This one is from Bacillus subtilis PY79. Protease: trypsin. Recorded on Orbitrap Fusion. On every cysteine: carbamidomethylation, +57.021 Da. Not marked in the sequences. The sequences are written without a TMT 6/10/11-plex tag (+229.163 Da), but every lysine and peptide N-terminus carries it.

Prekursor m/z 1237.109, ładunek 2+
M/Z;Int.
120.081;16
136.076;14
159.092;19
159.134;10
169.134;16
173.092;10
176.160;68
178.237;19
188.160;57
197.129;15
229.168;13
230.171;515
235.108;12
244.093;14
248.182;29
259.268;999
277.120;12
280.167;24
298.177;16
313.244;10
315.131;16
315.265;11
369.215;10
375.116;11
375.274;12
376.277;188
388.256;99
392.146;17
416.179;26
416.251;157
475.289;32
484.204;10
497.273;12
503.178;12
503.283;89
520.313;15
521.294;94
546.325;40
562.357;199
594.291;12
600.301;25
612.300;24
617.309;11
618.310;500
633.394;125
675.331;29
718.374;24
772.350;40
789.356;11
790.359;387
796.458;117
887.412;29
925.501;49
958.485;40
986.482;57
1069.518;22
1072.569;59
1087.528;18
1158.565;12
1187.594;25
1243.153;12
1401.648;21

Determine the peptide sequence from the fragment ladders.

Precursor neutral mass is 2472.203 Da (m/z 1237.109, charge state 2+).

y ions: C-terminus first, starting mass water plus a proton (19.018):
y1 376.277: +357.259 = K(+229.16)
y2 562.357: +186.080 = W
y3 633.394: +71.037 = A
y4 796.458: +163.064 = Y
y5 925.501: +129.043 = E
y6 1072.569: +147.068 = F
y7 1187.594: +115.025 = D
Whole peptide (MH+) minus the last y ion: 1285.62 = a stretch of undetermined residues

Reading the b ions from the N-terminus, with a proton (1.007) as the start:
b1 416.251: +415.244 = W with the terminal +229.16
b2 503.283: +87.032 = S
b3 618.310: +115.027 = maybe D
b4 675.331: +57.021 = G
b5 790.359: +115.028 = D
b6 887.412: +97.053 = P
b7 986.482: +99.070 = V
b8 1087.528: +101.046 = T
b9 1158.565: +71.037 = A
b11 1401.648: +243.083 = a gap that may be D + Q, or E + N, or G + W (this step gives no order)

b 1158.565 plus y 1187.594 differs from the neutral mass plus two protons by 128.06 = Q

Together the steps give WS<115.027>GDPVTAQDFEYAWK, with each open stretch written as its mass.

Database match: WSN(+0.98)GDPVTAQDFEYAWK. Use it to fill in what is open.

N(+0.98) accounts for the 115.027 gap (calc. 115.027).
The whole peptide comes to 2472.200 Da, against 2472.203 measured.

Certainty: 0.99
Peaks accounted for: cleaved tag at 230.171; b3 at 618.310; b5 at 790.359; y2 at 562.357; y1 at 376.277; b1 at 416.251; y3 at 633.394; y4 at 796.458; a1 at 388.256; b2 at 503.283; y6 at 1072.569; b7 at 986.482; y5 at 925.501; a7 at 958.485; b5-H2O at 772.350; a2 at 475.289; b4 at 675.331; b6 at 887.412; TAQD internal at 416.179; b3-H2O at 600.301; y7 at 1187.594; PVT-H2O internal at 280.167; PVTAQD internal at 612.300; b8-H2O at 1069.518; b11 at 1401.648; imm(W) at 159.092; b8 at 1087.528; DFE internal at 392.146; PVT internal at 298.177; PV-CO internal at 169.134; AQD internal at 315.131; imm(F) at 120.081; PV internal at 197.129; imm(Y) at 136.076; QD internal at 244.093; PVTAQ internal at 497.273; YA internal at 235.108; FE internal at 277.120; b9 at 1158.565; SN(+0.98)GD internal at 375.116; PVTA internal at 369.215; TA internal at 173.092